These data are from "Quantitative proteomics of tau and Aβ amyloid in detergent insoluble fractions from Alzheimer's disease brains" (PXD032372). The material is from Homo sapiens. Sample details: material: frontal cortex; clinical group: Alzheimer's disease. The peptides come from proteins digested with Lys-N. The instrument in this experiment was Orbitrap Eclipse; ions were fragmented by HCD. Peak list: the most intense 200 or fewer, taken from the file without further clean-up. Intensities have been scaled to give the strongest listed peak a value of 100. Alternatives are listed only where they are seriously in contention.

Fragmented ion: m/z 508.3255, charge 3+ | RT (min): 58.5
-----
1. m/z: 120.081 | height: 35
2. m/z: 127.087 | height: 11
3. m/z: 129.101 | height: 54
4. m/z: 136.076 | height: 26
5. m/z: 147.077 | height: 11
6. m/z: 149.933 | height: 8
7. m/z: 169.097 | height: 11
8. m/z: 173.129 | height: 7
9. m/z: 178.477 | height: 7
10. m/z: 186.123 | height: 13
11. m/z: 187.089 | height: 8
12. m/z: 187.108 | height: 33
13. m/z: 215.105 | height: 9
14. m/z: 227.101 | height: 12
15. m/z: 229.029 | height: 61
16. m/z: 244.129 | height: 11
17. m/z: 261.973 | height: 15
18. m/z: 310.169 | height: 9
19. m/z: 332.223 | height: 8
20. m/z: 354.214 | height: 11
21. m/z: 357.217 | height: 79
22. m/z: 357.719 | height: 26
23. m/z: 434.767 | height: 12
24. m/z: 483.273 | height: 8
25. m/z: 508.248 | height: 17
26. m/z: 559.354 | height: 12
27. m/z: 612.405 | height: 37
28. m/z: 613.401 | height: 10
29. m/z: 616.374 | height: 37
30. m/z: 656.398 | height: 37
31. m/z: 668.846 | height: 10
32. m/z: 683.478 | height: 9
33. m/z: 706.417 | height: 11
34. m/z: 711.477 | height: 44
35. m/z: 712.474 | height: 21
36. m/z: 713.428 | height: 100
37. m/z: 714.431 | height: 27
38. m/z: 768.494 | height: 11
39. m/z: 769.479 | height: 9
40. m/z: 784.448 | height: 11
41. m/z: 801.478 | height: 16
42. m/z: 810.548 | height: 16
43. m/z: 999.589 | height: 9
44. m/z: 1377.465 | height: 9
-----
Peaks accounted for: 186.123: y1-H2O; 187.108: y1-NH3; 357.217: y7++; 357.719: y7++ isotope; 559.354: y5; 612.405: b6; 616.374: y6; 683.478: a7; 711.477: b7; 712.474: b7 isotope; 713.428: y7; 714.431: y7 isotope; 810.548: b8
Top hit: KLGLSLVVPGGGIKK(cam) (40%)
Measured neutral mass: 1521.955 Da